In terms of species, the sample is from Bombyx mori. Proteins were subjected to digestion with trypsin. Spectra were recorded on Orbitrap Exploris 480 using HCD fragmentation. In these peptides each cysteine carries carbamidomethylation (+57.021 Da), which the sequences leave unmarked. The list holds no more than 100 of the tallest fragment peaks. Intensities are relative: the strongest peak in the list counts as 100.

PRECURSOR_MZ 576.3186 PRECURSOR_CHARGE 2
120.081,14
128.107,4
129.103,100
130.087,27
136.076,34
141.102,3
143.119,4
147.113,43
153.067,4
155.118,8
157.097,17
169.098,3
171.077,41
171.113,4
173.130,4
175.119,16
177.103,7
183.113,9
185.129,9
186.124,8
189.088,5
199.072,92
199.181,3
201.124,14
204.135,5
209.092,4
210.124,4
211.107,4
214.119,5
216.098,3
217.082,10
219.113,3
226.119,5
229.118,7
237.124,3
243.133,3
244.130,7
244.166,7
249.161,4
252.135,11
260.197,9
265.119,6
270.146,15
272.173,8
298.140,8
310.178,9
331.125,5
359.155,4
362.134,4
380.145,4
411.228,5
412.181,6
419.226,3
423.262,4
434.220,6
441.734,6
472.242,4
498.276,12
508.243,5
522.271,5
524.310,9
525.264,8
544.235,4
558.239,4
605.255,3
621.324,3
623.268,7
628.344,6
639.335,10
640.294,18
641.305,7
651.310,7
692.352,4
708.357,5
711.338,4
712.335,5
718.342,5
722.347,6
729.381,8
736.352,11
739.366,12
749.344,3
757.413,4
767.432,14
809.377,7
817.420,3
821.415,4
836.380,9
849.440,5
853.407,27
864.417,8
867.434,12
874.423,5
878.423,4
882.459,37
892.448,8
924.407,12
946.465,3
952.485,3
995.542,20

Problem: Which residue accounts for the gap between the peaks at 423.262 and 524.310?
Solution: The residue matching the gap of 101.048 is threonine (T), residue mass 101.048.

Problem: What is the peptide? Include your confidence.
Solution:
1. GVIDKDTYIK [very strong, 99%]

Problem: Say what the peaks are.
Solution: a2 129.103 | y1 147.113 | y7 882.459 | immonium Y 136.076 | y1-NH3 130.087 | y8 995.542 | b2 157.097 | y6 767.432 | y8++ 498.276 | y5 639.335 | y2 260.197 | y4 524.310 | b8 892.448 | b7 729.381 | y7++ 441.734 | internal KDTY 508.243 | internal DTY-H2O 362.134 | internal IDKD 472.242 | internal DTY 380.145 | internal DKD 359.155 | y3 423.262 | y5-H2O 621.324
Likely also present: EVDSAEAFER, 2+, precursor 576.76. Ions: y1 175.119 | b2 229.118 | y4 522.271 | y5 651.310 | y6 722.347 | y7 809.377 | y8 924.407